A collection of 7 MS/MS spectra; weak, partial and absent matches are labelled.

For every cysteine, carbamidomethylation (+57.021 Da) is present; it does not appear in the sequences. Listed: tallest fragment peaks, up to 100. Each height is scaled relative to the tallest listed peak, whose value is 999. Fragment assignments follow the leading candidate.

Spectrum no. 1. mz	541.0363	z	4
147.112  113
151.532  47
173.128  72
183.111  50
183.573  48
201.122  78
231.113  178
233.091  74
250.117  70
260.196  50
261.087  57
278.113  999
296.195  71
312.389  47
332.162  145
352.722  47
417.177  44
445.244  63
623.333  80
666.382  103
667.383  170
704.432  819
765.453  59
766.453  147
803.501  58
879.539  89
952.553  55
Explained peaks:
* 147.112 = y1
* 260.196 = y2
* 332.162 = int MTV
* 352.722 = y6 2+
* 445.244 = int IMTV
* 623.333 = y11 2+
* 704.432 = y6
Sequence: EFQLNQRPGYSHIMTVLK
Confidence: tentative

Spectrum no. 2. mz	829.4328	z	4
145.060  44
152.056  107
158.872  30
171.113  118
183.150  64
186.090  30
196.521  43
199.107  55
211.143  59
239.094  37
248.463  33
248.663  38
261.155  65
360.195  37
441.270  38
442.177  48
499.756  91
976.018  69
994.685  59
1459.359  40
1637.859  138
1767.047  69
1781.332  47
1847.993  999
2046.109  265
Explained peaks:
* 145.060 = b2
* 171.113 = int GI
* 183.150 = int PL-CO
* 199.107 = int TP
* 211.143 = int PL
* 261.155 = y2
* 1637.859 = y15
* 1847.993 = y17
* 2046.109 = y19
Sequence: SGDNVFVHGIAATPTPLLQSLSEHAVANNLNK
Confidence: tentative

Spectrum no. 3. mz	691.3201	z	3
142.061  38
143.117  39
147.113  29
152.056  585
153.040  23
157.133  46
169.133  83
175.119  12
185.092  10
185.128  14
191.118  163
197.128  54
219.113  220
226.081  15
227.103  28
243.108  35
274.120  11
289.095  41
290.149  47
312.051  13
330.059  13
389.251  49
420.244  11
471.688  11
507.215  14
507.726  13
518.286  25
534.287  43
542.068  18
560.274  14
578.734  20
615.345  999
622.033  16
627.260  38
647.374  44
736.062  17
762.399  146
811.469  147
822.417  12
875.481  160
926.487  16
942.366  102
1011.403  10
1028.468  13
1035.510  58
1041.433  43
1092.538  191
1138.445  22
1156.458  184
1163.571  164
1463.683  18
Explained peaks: -
Sequence: none found

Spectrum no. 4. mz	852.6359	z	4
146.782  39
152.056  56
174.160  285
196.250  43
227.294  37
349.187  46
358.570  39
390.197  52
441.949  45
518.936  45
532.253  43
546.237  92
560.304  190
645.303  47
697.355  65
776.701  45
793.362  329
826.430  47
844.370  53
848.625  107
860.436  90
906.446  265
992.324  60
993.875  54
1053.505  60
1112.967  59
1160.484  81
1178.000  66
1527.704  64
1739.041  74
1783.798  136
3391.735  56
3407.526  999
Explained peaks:
* 349.187 = y7 2+
* 390.197 = y4
* 532.253 = b4
* 560.304 = y6
* 697.355 = y7
* 793.362 = b6
* 860.436 = y8
* 906.446 = b7
* 1053.505 = b8
* 1160.484 = b19 2+
* 1178.000 = y21 2+
* 1783.798 = y16
* 3407.526 = precursor
Sequence: YRPDFNIFNNEDVHENEEGVEYHGIGGEK
Confidence: fairly confident

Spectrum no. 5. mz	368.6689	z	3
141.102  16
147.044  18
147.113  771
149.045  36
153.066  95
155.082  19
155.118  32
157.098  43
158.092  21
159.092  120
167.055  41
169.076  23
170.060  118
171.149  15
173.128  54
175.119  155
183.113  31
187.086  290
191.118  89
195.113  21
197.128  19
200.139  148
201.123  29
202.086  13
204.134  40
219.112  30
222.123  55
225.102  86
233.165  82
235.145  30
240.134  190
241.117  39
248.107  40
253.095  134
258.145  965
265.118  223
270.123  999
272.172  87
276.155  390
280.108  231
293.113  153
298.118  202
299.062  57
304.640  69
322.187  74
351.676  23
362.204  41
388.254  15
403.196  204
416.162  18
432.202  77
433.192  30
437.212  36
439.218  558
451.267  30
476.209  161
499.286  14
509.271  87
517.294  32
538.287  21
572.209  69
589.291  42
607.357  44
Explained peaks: -
Sequence: no reliable match

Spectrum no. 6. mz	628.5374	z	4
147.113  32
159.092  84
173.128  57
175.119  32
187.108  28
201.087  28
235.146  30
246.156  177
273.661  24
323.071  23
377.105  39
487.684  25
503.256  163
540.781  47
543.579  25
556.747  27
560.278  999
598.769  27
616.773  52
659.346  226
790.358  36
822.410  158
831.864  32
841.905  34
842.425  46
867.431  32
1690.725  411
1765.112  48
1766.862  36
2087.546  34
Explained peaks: -
Sequence: unknown

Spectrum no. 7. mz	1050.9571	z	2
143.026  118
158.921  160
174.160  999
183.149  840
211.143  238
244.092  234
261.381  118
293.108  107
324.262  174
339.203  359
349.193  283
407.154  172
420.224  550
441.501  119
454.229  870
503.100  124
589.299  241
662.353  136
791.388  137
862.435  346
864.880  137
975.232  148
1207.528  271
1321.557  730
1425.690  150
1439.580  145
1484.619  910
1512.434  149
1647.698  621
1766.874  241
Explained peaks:
* 183.149 = a2
* 211.143 = b2
* 244.092 = int QD
* 339.203 = b3
* 349.193 = y3
* 407.154 = int QDY
* 420.224 = y4
* 454.229 = b4
* 662.353 = y6
* 791.388 = y7
* 862.435 = y8
* 1207.528 = y11
* 1321.557 = y12
* 1439.580 = b12
* 1484.619 = y13
* 1647.698 = y14
Sequence: PLQDYYNDDDAELEAMAK
Confidence: fairly confident

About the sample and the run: In terms of species, the sample is from Caenorhabditis elegans. Proteolytic enzyme: trypsin. MS instrument: Q Exactive. Fragment m/z values are singly charged equivalents where a charge could be assigned, and as recorded otherwise.